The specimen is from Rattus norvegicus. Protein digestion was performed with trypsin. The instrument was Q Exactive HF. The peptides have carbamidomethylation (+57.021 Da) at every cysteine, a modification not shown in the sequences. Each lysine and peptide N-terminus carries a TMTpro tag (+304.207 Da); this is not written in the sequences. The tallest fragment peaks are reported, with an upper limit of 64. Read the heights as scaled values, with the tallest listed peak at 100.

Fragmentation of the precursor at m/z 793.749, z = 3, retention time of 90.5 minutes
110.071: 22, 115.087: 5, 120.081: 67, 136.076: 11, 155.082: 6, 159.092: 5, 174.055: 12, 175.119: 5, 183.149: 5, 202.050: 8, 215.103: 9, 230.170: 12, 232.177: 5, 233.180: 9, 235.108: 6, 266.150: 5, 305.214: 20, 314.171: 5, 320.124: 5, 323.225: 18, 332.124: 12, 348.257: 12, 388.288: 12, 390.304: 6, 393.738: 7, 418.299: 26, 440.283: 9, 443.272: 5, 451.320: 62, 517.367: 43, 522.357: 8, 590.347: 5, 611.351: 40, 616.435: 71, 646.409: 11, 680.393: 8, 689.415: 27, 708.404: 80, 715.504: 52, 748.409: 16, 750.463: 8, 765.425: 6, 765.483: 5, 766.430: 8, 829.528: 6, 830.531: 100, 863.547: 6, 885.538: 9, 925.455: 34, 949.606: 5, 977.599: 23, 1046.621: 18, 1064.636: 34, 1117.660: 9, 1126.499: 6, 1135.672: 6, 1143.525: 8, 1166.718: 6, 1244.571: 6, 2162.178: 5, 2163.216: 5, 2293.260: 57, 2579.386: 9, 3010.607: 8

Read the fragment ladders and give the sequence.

For the precursor at m/z 793.749 in charge state 3+, the neutral mass is 2378.225 Da.

y-ion ladder, read starting at the C-terminus, from H2O plus a proton (19.018):
y1 451.320: +432.302 = K(+304.21)
y2 611.351: +160.031 = C(+57.02)
y3 708.404: +97.053 = P
y4 765.425: +57.021 = G
y5 925.455: +160.030 = C(+57.02)
y 1143.525: +218.070 = a gap that may be A + M(+15.99), or M + S (this step gives no order)
y 1244.571: +101.046 = T
Remaining mass between the last y ion and MH+: 1134.66 = a gap that this step does not resolve

Here is the b series, read from the N-terminus and starting from a proton (1.007):
b1 418.299: +417.292 = L/I with the terminal +304.21
b2 517.367: +99.068 = V
b3 616.435: +99.068 = V
b4 715.504: +99.069 = V
b5 830.531: +115.027 = D
b6 977.599: +147.068 = F
b7 1064.636: +87.037 = S
b8 1135.672: +71.036 = A

So far the sequence reads LVVVDFSAT[218.070]CGPCK, with masses in place of the unread parts. I and L are not distinguished.

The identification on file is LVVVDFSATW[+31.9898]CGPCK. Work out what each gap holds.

218.070 = W[+31.9898] (calculated 218.069)
Total: 2378.226 Da calculated, 2378.225 Da from the precursor.

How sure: 0.90
Peaks accounted for:
451.320,y1 +K
611.351,y2 +C
708.404,y3 +P
765.425,y4 +G
925.455,y5 +C
1143.525,y6 +W[+31.9898]
1244.571,y7 +T
418.299,b1 +L
517.367,b2 +V
616.435,b3 +V
715.504,b4 +V
830.531,b5 +D
977.599,b6 +F
1064.636,b7 +S
1135.672,b8 +A
1126.499,y6-NH3
1046.621,b7-H2O
1117.660,b8-H2O
390.304,a1
949.606,a6
155.082,int(GP)
215.103,int(VD)
235.108,int(FS)
314.171,int(VVD)
320.124,int(TW[+31.9898])
120.081,imm(F)
159.092,imm(W)
305.214,tag ion